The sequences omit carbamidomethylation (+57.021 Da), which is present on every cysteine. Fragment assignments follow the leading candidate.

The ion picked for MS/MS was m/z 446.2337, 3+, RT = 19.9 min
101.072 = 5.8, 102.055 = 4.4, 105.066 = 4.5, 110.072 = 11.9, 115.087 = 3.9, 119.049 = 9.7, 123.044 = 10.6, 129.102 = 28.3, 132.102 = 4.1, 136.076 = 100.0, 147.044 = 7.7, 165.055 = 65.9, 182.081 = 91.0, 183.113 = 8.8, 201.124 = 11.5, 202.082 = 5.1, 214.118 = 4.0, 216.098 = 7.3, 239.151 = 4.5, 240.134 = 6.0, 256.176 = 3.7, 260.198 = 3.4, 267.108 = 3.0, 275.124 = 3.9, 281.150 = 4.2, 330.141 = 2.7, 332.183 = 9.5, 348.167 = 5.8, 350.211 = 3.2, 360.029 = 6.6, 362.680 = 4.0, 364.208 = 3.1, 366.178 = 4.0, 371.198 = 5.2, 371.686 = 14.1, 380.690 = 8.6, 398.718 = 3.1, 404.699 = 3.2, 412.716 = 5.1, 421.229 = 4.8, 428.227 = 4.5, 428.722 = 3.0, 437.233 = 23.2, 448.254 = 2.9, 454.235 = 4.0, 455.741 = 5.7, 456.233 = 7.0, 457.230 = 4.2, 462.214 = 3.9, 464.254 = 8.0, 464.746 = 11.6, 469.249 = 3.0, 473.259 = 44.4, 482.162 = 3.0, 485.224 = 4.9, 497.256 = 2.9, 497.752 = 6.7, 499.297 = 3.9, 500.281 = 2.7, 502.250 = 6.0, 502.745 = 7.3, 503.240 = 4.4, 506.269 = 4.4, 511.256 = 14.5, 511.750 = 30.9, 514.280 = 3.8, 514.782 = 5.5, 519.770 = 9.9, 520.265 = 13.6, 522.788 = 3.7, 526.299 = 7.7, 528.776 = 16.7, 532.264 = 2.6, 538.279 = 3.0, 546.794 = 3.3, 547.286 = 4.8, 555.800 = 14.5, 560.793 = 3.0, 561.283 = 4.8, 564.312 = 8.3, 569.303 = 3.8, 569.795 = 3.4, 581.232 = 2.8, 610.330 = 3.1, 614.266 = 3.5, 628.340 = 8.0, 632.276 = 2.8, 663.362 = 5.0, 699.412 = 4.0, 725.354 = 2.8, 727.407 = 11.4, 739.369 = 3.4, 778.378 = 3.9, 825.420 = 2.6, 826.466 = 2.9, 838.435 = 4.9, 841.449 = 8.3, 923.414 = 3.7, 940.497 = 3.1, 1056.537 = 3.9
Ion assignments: 136.076 (immonium Y) | 182.081 (y1) | 528.776 (b9^2+) | 520.265 (b9-NH3^2+) | 464.746 (b8^2+) | 727.407 (b6) | 519.770 (b9-H2O^2+) | 841.449 (b7) | 628.340 (b5) | 456.233 (b8-NH3^2+) | 101.072 (immonium Q) | 455.741 (b8-H2O^2+) | 371.198 (b3) | 412.716 (b7-NH3^2+) | 421.229 (b7^2+) | 239.151 (b2-NH3) | 102.055 (immonium E) | 281.150 (y2) | 699.412 (a6) | 1056.537 (b9) | 499.297 (b4) | 569.303 (b10-H2O^2+) | 256.176 (b2) | 569.795 (b10-NH3^2+) | 610.330 (b5-H2O) | 364.208 (b6^2+) | 330.141 (internal NSQ)
Candidate peptides:
* VRDKEVNSQVY (0.99)
Share of listed intensity explained: 38%; Cleavages seen: 9 of 10; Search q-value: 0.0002; Residues whose order the peaks leave open: V1-R2

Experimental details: The sample was sourced from Homo sapiens. Conditions of this sample: material: prefrontal cortex, sarkosyl-insoluble filament extract; clinical group: FTLD-TDP type C; extract: sarkosyl-insoluble, chymotrypsin digest; fraction: 1. Digestion enzyme: chymotrypsin. MS instrument: Q Exactive Plus | fragmentation: HCD.